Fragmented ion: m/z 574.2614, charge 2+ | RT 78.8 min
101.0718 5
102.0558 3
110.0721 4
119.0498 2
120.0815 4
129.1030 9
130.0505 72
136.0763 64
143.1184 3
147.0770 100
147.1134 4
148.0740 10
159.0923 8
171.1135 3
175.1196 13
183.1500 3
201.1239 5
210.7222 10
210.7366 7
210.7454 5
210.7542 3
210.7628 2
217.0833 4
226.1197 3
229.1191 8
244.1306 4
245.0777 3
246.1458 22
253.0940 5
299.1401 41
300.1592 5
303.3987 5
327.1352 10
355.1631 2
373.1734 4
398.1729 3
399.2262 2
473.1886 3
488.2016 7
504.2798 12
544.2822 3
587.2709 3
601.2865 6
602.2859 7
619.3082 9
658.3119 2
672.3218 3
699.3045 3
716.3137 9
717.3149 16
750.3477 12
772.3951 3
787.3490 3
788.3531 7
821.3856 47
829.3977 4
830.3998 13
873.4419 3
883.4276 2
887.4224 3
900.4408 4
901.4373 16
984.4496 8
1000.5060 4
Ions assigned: 175.1196 -> y1 +R, 504.2798 -> y4 +TID, 619.3082 -> y5 +D, 750.3477 -> y6 +M, 821.3856 -> y7 +A, 984.4496 -> y8 +Y, 327.1352 -> b2 +YY, 398.1729 -> b3 +A, 244.1306 -> y4-NH3 2+, 602.2859 -> y5-NH3, 299.1401 -> a2, 136.0763 -> imm. Y
Putative peptide: YYAMDTIDR
Posterior probability: 99%
Modifications: none | Precursor mass error: +5.8 ppm | Backbone bonds with an ion: 6 of 8 | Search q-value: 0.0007 | Measured neutral mass: 1146.508 Da

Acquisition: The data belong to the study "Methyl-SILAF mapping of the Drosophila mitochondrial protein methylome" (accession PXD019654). Taxonomy: Drosophila melanogaster. enzyme=trypsin. Fragment ions were generated by HCD.